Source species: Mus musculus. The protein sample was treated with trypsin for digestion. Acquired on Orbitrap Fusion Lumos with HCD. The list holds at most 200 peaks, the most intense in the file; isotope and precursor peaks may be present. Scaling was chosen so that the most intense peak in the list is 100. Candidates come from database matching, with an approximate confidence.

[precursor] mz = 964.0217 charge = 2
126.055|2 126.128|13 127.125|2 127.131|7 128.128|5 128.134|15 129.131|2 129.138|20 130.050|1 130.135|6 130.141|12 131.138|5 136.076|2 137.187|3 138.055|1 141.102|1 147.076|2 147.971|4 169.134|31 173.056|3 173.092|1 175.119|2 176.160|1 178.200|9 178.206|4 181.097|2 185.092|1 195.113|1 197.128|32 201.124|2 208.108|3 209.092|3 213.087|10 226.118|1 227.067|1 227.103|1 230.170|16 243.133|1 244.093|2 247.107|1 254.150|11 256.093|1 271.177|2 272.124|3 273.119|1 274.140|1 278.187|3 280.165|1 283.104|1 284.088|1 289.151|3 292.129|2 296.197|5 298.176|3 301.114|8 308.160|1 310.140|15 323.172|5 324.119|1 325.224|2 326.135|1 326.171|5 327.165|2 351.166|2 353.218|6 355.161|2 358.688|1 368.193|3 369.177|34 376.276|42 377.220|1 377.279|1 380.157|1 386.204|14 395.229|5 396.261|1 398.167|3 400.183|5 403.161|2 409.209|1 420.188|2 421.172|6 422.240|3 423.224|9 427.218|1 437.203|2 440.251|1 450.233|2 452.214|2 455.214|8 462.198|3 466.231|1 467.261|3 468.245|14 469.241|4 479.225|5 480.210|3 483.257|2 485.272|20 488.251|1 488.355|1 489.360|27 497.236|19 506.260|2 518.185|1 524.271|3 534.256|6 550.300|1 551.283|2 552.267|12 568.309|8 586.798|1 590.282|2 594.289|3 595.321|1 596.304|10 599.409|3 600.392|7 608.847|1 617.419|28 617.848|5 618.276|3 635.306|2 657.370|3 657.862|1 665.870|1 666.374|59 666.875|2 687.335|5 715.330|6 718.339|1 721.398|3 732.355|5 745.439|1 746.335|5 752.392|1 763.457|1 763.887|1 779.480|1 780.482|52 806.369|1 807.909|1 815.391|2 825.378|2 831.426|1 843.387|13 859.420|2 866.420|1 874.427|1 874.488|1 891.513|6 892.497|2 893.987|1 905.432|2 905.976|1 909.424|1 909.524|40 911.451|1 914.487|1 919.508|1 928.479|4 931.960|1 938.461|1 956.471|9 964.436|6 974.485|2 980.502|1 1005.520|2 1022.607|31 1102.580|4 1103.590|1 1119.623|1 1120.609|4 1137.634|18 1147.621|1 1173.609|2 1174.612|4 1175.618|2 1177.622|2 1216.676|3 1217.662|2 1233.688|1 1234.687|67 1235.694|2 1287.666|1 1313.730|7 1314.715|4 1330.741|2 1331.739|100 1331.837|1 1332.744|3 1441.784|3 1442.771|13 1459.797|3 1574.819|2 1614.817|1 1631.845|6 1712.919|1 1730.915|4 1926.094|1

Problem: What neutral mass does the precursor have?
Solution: That works out to 1926.029 Da: (m/z − 1.00728) × 2.

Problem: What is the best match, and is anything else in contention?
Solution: VPVGDQPPDIEYQIK(tmt)
Confidence in the match: very high, 99%

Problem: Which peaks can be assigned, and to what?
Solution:
376.276	y1 +K(tmt)
489.360	y2 +I
617.419	y3 +Q
780.482	y4 +Y
909.524	y5 +E
1022.607	y6 +I
1137.634	y7 +D
1234.687	y8 +P
617.848	y8^2+
1331.739	y9 +P
666.374	y9^2+
1459.797	y10 +Q
1574.819	y11 +D
1631.845	y12 +G
1730.915	y13 +V
914.487	y14^2+ +P
197.128	b2 +VP
296.197	b3 +V
353.218	b4 +G
468.245	b5 +D
596.304	b6 +Q
905.432	b9 +PPD
599.409	y3-H2O
600.392	y3-NH3
763.457	y4-NH3
891.513	y5-H2O
892.497	y5-NH3
1119.623	y7-H2O
1120.609	y7-NH3
1216.676	y8-H2O
1217.662	y8-NH3
608.847	y8-H2O^2+
1313.730	y9-H2O
1314.715	y9-NH3
657.370	y9-H2O^2+
657.862	y9-NH3^2+
1441.784	y10-H2O
1442.771	y10-NH3
721.398	y10-H2O^2+
1614.817	y12-NH3
807.909	y12-NH3^2+
1712.919	y13-H2O
905.976	y14-NH3^2+
278.187	b3-H2O
450.233	b5-H2O
169.134	a2
325.224	a4
440.251	a5
568.309	a6
173.056	GD internal
185.092	PD-CO internal
195.113	PP internal
213.087	PD internal
226.118	QP internal
243.133	IE internal
244.093	DQ internal
254.150	PVG internal
272.124	VGD internal
292.129	YQ internal
301.114	GDQ internal
310.140	PPD internal
323.172	QPP internal
326.171	PDI internal
369.177	PVGD internal
398.167	GDQP internal
400.183	VGDQ internal
403.161	EYQ-H2O internal
421.172	EYQ internal
423.224	PPDI internal
455.214	PDIE internal
497.236	PVGDQ internal
534.256	IEYQ internal
552.267	PPDIE internal
594.289	PVGDQP internal
618.276	PDIEY internal
715.330	PPDIEY internal
746.335	PDIEYQ internal
136.076	immonium Y
230.170	whole tag
126.128	tag reporter
127.125	tag reporter
127.131	tag reporter
128.128	tag reporter
128.134	tag reporter
129.131	tag reporter
129.138	tag reporter
130.135	tag reporter
130.141	tag reporter
131.138	tag reporter
377.279	y1 isotope
666.875	y9^2+ isotope
1235.694	y8 isotope
1332.744	y9 isotope

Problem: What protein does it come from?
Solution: Dynamin-2 (Dnm2, P39054), residues 143 to 157.

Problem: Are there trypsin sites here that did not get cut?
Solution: No missed sites.